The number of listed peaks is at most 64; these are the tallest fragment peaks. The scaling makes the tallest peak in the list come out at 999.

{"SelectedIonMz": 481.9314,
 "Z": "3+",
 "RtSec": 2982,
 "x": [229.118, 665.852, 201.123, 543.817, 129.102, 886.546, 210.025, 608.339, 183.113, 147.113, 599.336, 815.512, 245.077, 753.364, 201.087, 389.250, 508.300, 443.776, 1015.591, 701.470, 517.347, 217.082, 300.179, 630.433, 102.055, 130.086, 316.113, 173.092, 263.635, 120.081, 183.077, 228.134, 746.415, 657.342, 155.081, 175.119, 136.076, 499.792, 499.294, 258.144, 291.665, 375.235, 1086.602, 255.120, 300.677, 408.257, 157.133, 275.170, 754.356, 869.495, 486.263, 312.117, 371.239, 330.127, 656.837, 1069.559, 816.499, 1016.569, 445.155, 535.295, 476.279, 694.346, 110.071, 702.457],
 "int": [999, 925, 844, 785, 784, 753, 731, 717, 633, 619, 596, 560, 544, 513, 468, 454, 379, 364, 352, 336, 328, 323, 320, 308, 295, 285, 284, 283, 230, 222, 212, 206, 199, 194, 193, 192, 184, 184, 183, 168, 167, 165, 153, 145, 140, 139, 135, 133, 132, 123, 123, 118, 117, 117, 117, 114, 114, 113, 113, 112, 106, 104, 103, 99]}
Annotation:
102.055 → Imm-E
129.102 → y1-H2O
130.086 → y1-NH3
147.113 → y1
173.092 → EA-CO internal
183.077 → EA-H2O internal
201.087 → EA internal
201.123 → a2
217.082 → DE-CO internal
229.118 → b2
245.077 → DE internal
312.117 → EAE-H2O internal
316.113 → DEA internal
330.127 → EAE internal
371.239 → y4-H2O
389.250 → y4
408.257 → y8++
443.776 → y9++
445.155 → DEAE internal
499.294 → y10-H2O++
499.792 → y10-H2O++ iso1
508.300 → y10++
517.347 → y5
543.817 → y11++
599.336 → y12-H2O++
608.339 → y12++
630.433 → y6
657.342 → y13-NH3++
665.852 → y13++
701.470 → y7
815.512 → y8
886.546 → y9
1015.591 → y10
Top candidate: LDEAEANALKGGKK
Confidence in the match: 0.99
Molecular formula: C61H106N18O22; Theoretical neutral mass: 1442.7729 Da; Precursor error: -0.4 ppm; Bonds covered: 11 of 13; Precursor neutral mass: 1442.772 Da; Order taken from the database: G11-K13

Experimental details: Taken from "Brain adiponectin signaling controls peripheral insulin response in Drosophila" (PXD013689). The sample was taken from Drosophila melanogaster. Experimental condition: material: whole larvae lysate; extract: anti-Myc immunoprecipitation. The proteins were cleaved with trypsin. The mass spectrometer was Q Exactive.